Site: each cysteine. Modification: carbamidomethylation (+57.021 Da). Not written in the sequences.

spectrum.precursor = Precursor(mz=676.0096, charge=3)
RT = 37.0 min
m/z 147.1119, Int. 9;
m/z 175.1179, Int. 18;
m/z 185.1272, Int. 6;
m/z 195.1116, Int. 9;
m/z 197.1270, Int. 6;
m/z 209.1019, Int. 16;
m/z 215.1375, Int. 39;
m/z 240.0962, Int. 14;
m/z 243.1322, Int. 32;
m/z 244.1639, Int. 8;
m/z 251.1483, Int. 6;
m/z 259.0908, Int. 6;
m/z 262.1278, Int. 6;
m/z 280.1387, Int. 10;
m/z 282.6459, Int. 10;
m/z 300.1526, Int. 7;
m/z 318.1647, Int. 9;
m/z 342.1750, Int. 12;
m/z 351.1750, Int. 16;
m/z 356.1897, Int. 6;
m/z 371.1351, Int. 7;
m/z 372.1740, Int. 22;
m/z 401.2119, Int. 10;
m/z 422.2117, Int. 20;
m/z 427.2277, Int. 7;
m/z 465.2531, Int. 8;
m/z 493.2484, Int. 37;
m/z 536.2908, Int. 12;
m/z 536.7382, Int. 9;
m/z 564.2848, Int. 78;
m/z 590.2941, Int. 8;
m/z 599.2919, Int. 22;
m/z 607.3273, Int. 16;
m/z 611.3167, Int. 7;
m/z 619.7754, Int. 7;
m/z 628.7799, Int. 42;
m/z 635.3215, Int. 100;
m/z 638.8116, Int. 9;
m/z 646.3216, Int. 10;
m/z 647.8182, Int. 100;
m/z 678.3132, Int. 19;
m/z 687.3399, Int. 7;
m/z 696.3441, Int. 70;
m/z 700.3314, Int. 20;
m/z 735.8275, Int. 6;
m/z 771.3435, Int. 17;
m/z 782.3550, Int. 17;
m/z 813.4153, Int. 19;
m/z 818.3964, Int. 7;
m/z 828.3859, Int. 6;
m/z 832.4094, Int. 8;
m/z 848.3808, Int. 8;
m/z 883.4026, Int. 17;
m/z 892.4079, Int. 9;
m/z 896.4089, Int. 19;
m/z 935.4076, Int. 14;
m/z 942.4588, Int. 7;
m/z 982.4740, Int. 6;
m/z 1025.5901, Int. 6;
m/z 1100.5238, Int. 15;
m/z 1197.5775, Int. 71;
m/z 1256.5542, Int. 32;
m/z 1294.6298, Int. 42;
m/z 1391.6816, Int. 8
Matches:
#1 HAAAAAAAPPPGTELANNPER	confident
PTMs: none | Chemical formula: C86H136N28O29 | Precursor mass error: +2.1 ppm | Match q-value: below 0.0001 | Neutral mass: 2025.007 Da
Fragment annotation: 175.12 -> y1, 185.13 -> internal LA, 195.11 -> internal PP, 209.10 -> b2, 262.13 -> b3-18, 280.14 -> b3, 282.65 -> b7(2+), 318.16 -> b8(2+), 351.18 -> b4, 401.21 -> y3, 422.21 -> b5, 465.25 -> a6, 493.25 -> b6, 536.29 -> a7, 564.28 -> b7, 599.29 -> y11(2+), 607.33 -> a8, 635.32 -> b8, 638.81 -> y12-18(2+), 647.82 -> y12(2+), 687.34 -> y13-18(2+), 696.34 -> y13(2+), 700.33 -> y6, 813.42 -> y7, 942.46 -> y8, 1100.52 -> y10, 1197.58 -> y11, 1294.63 -> y12, 1391.68 -> y13
Probable co-eluting peptide: IEEIADVPSHSSDQAASNR (3+, m/z 675.98): 243.13 -> b2, 372.17 -> b3, 646.32 -> y6, 848.38 -> y8, 935.41 -> y9, 1256.55 -> y12

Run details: The origin of the sample is Sparus aurata. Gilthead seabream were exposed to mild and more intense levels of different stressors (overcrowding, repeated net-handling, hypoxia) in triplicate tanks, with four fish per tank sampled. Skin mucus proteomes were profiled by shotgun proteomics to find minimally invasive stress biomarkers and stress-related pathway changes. Sample conditions: material: skin mucus; treatment: hypoxia. Protein digestion was performed with trypsin. Instrument for these spectra: Q Exactive.